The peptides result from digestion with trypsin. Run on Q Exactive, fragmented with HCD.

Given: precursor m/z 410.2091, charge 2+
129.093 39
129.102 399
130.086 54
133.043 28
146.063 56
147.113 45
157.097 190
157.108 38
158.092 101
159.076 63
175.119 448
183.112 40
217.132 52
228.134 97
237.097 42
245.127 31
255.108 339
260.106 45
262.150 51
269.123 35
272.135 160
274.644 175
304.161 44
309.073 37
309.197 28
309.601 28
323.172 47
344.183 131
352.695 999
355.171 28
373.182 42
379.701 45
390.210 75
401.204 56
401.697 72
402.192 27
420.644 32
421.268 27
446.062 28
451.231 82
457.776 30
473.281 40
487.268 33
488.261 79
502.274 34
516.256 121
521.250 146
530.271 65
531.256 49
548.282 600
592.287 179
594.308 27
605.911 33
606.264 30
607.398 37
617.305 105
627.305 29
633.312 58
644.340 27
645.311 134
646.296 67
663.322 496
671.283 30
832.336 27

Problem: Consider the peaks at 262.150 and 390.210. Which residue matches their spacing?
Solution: The gap amounts to 128.060; the matching residue is glutamine (Q) at residue mass 128.059.

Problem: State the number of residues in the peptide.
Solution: Residue count: 8.

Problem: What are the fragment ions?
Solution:
| m/z | ion |
|---|---|
| 129.102 | a2 |
| 157.097 | b2 |
| 157.108 | y1-H2O |
| 158.092 | y1-NH3 |
| 175.119 | y1 |
| 228.134 | b3 |
| 245.127 | y2-NH3 |
| 262.150 | y2 |
| 373.182 | y3-NH3 |
| 390.210 | y3 |
| 401.204 | precursor-H2O(2+) |
| 401.697 | precursor-NH3(2+) |
| 521.250 | y4 |
| 592.287 | y5 |
| 646.296 | y6-NH3 |
| 663.322 | y6 |

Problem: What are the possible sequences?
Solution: GVAAMQSR (99%)

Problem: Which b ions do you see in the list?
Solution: b2 and b3.